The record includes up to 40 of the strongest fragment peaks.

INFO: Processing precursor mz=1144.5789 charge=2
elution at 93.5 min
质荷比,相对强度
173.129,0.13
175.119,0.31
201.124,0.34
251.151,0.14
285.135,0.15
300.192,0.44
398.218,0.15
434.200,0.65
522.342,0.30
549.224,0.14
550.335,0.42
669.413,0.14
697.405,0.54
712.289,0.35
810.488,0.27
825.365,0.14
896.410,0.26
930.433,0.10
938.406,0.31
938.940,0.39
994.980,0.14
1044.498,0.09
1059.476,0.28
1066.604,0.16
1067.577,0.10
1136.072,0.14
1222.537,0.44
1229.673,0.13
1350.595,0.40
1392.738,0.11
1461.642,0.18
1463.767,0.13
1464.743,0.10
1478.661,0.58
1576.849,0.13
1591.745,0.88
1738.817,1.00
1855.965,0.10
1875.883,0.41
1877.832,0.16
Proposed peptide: SLVLHFLQQYYAIYDSGDR (prob. 99%)
Modifications: none
Error: +7.0 ppm
Matched intensity: 86%
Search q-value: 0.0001
Organism: Homo sapiens
Neutral mass: 2287.143 Da
Annotated peaks: 175.12 -> y1, 434.20 -> y4, 549.22 -> y5, 712.29 -> y6, 896.41 -> y8, 1059.48 -> y9, 1222.54 -> y10, 1350.60 -> y11, 1478.66 -> y12, 1591.75 -> y13, 1738.82 -> y14, 1875.88 -> y15, 994.98 -> y16++, 201.12 -> b2, 300.19 -> b3, 550.34 -> b5, 697.41 -> b6, 810.49 -> b7, 1066.60 -> b9, 1229.67 -> b10, 1392.74 -> b11, 1463.77 -> b12, 1576.85 -> b13, 1461.64 -> y12-NH3, 173.13 -> a2, 522.34 -> a5, 669.41 -> a6, 251.15 -> internal LH, 285.14 -> internal HF, 398.22 -> internal LHF

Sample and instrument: Taxonomy: Homo sapiens. The sample: material: anti-Flag immunoprecipitate from whole-cell lysate; extract: Flag affinity pull-down, SDS-PAGE gel bands. Proteins were cut into peptides with trypsin. Fragmentation was carried out by HCD, with Q Exactive HF as the instrument.